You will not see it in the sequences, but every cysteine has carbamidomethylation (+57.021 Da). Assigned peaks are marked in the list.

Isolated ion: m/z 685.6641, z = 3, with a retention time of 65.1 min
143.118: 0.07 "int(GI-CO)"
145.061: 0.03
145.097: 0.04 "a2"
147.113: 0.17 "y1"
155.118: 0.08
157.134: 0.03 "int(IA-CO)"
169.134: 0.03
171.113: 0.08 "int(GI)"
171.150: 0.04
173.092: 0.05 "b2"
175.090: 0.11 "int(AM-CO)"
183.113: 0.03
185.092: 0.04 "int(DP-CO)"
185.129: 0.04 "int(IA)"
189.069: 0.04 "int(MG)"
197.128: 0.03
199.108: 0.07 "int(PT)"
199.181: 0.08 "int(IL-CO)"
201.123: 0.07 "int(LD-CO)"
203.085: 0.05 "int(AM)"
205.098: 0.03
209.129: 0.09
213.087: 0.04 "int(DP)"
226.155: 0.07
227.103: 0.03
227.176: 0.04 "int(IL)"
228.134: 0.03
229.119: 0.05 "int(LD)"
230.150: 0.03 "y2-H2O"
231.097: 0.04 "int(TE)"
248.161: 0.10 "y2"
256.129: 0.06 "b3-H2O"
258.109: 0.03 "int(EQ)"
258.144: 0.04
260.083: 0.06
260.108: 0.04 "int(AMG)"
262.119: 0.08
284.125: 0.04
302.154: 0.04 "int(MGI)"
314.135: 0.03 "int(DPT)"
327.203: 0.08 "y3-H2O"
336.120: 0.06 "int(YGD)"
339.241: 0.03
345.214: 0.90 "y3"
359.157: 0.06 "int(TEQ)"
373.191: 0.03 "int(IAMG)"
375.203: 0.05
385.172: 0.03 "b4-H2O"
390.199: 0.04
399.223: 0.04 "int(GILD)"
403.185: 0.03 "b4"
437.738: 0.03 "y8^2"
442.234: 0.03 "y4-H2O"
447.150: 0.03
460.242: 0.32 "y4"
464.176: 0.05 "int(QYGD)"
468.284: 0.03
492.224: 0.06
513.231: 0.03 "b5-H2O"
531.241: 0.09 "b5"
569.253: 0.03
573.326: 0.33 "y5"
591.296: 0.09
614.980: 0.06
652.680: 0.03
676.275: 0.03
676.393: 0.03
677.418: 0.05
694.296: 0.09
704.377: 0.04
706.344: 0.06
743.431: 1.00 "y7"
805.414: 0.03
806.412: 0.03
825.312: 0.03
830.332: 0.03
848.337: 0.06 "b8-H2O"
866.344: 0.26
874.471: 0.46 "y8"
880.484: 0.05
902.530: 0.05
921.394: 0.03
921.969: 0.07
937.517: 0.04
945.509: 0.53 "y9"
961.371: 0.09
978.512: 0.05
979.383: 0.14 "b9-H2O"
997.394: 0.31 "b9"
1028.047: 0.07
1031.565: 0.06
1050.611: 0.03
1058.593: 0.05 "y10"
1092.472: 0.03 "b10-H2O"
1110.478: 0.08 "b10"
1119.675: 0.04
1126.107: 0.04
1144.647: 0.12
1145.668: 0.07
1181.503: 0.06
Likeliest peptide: ATTEQYGDMIAMGILDPTK
Certainty: very strong, 99%
Precursor error: +0.2 ppm; Intensity explained: 70%; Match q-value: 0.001; Protein match: Chaperonin GroEL (groEL, Q7MAZ7)

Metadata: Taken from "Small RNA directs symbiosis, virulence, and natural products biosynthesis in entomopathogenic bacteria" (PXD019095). Sample origin: Photorhabdus laumondii. The digesting enzyme was trypsin. The spectra were recorded on Q Exactive.